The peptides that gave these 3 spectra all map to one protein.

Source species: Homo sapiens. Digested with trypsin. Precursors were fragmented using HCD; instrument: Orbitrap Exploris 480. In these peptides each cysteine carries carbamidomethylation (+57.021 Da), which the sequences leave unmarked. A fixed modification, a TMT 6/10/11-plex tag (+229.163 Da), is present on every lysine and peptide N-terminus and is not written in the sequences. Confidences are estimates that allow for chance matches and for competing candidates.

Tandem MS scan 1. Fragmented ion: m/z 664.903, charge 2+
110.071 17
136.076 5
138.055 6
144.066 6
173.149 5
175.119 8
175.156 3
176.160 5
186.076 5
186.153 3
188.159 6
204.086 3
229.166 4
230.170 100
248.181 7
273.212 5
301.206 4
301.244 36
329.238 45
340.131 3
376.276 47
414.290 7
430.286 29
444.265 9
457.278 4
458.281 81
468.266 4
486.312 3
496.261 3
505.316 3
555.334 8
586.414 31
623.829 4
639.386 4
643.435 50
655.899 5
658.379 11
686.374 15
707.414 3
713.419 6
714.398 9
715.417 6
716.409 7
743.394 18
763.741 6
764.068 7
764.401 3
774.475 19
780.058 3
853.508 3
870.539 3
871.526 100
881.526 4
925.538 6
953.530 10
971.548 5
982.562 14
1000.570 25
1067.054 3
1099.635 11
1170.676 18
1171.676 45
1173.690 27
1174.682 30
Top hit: VEPMGPLK, 0.99
Identified fragments: 376.276 y_1 +K | 586.414 y_3 +PL | 643.435 y_4 +G | 774.475 y_5 +M | 871.526 y_6 +P | 1000.570 y_7 +E | 329.238 b_1 +V | 458.281 b_2 +E | 555.334 b_3 +P | 686.374 b_4 +M | 743.394 b_5 +G | 953.530 b_7 +PL | 982.562 y_7-H2O | 301.244 a_1 | 430.286 a_2 | 658.379 a_4 | 925.538 a_7 | 655.899 prec-H2O 2+ | 496.261 internal-PMGPL | 230.170 intact tag

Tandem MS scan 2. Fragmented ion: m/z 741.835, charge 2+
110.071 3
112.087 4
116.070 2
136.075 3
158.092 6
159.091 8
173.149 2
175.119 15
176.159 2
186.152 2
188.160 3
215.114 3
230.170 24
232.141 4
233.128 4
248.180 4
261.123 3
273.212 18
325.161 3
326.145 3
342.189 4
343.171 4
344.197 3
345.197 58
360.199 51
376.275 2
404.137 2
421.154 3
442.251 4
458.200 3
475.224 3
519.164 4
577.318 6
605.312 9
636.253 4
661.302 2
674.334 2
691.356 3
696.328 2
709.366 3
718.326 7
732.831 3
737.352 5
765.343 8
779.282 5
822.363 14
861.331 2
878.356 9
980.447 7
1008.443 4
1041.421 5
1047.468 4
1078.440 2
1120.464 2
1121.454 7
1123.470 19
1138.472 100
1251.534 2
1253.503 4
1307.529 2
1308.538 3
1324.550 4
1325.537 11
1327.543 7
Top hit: DPYCGWDQGR, 0.99
Identified fragments: 175.119 y_1 +R | 232.141 y_2 +G | 360.199 y_3 +Q | 475.224 y_4 +D | 661.302 y_5 +W | 718.326 y_6 +G | 878.356 y_7 +C | 1041.421 y_8 +Y | 1138.472 y_9 +P | 345.197 b_1 +D | 442.251 b_2 +P | 605.312 b_3 +Y | 765.343 b_4 +C | 822.363 b_5 +G | 1008.443 b_6 +W | 1123.470 b_7 +D | 1251.534 b_8 +Q | 158.092 y_1-NH3 | 215.114 y_2-NH3 | 342.189 y_3-H2O | 343.171 y_3-NH3 | 458.200 y_4-NH3 | 861.331 y_7-NH3 | 1120.464 y_9-H2O | 1121.454 y_9-NH3 | 577.318 a_3 | 737.352 a_4 | 980.447 a_6 | 732.831 prec-H2O 2+ | 233.128 internal-PY-CO | 261.123 internal-PY | 404.137 internal-CGW | 421.154 internal-PYC | 519.164 internal-CGWD | 779.282 internal-PYCGWD | 112.087 immonium R-NH3 | 136.075 immonium Y | 159.091 immonium W | 230.170 intact tag

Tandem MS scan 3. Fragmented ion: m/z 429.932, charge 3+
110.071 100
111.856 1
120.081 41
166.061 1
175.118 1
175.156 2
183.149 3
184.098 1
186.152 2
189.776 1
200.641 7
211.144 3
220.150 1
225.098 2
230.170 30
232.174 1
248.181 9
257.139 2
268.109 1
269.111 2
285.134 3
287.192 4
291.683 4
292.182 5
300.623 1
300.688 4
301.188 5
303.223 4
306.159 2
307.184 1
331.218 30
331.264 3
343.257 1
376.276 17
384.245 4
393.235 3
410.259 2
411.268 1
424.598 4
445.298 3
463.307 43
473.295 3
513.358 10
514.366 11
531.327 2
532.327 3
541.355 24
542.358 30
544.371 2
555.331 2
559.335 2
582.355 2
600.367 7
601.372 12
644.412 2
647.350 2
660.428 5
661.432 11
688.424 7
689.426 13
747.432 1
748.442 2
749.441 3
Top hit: TPLFHSK, 0.95
Identified fragments: 376.276 y_1 +K | 463.307 y_2 +S | 600.367 y_3 +H | 300.688 y_3 2+ | 747.432 y_4 +F | 331.218 b_1 +T | 541.355 b_3 +PL | 688.424 b_4 +F | 445.298 y_2-H2O | 582.355 y_3-H2O | 291.683 y_3-H2O 2+ | 410.259 b_2-H2O | 303.223 a_1 | 513.358 a_3 | 660.428 a_4 | 183.149 internal-PL-CO | 211.144 internal-PL | 225.098 internal-HS | 257.139 internal-FH-CO | 285.134 internal-FH | 110.071 immonium H | 120.081 immonium F | 230.170 intact tag

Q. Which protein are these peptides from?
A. Semaphorin-7A (SEMA7A, O75326).

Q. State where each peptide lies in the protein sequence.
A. VEPMGPLK (391-398), TPLFHSK (399-405), DPYCGWDQGR (508-517).

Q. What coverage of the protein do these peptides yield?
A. The peptides include 25 of the 666 residues of the protein (4%).